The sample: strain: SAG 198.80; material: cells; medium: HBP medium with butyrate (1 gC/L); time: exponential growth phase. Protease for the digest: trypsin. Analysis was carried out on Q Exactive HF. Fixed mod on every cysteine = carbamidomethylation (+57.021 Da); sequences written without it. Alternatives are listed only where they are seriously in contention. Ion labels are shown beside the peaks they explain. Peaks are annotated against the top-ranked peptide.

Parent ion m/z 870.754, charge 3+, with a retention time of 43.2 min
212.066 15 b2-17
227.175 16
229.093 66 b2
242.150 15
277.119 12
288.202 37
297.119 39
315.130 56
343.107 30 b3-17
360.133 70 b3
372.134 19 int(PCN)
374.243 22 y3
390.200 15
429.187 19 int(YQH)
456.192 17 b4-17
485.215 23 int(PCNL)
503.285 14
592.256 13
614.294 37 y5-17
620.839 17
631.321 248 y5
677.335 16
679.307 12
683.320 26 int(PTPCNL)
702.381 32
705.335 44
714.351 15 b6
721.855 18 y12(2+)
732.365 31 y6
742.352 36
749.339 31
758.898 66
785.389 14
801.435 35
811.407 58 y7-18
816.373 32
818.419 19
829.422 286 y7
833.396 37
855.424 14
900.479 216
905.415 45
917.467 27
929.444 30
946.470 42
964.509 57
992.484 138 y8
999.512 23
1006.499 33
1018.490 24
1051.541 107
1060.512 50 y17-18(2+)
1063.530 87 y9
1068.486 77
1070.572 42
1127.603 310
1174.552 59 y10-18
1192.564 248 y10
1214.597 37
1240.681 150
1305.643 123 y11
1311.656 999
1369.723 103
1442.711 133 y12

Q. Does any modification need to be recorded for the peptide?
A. No reportable modification.

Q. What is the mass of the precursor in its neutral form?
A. 2609.240 Da, calculated as (m/z − 1.00728) × 3.

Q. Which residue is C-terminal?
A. Lysine, symbol K.

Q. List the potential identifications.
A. NNMLQLYYQHIEAYPTPCNLK
Posterior probability: 99%